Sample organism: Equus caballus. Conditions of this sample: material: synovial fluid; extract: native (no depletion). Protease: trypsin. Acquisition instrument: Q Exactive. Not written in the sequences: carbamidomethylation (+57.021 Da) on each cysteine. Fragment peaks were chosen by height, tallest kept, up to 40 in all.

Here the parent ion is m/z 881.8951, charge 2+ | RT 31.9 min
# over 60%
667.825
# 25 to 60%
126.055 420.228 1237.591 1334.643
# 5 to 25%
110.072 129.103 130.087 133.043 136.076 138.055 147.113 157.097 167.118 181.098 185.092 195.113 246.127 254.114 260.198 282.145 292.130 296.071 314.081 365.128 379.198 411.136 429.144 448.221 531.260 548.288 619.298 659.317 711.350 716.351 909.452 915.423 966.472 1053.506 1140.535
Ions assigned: none made
Suggested sequence: unknown
Observed mass: 1761.776 Da